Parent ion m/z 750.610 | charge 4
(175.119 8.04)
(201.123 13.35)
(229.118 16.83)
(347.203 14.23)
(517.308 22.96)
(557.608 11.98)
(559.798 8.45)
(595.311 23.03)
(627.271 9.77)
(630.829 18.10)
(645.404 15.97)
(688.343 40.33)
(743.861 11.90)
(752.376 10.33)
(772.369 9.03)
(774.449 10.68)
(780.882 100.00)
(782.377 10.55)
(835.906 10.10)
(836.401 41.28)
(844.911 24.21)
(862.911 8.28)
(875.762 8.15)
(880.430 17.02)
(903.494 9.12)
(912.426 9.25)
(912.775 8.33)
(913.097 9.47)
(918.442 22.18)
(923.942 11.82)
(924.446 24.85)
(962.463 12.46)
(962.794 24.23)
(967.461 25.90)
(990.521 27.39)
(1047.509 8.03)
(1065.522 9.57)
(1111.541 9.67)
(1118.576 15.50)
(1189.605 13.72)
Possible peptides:
1. LDQGNLHTSVSSAQGQDAAQSEEKRGITA with an M+1 precursor	more likely than not
Fragment ions: y5 = 517.308, y6 +K = 645.404, y7 +E = 774.449, y8 +E = 903.494, y9 +S = 990.521, y10 +Q = 1118.576, y10^2+ = 559.798, y11 +A = 1189.605, y11^2+ = 595.311, y12^2+ +A = 630.829, y13^2+ +D = 688.343, y14^2+ +Q = 752.376, y15^2+ +G = 780.882, y16^2+ +Q = 844.911, y17^2+ +A = 880.430, y18^2+ +S = 923.942, y19^2+ +S = 967.461, y28^3+ = 962.463, b2 +LD = 229.118, b10 = 1065.522, y14-NH3^2+ = 743.861, y15-NH3^2+ = 772.369, y16-H2O^2+ = 835.906, y16-NH3^2+ = 836.401, b10-H2O = 1047.509, a2 = 201.123, y18^2+ isotope = 924.446, y28^3+ isotope = 962.794

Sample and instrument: Sample organism: Homo sapiens. The spectra were recorded with HCD fragmentation.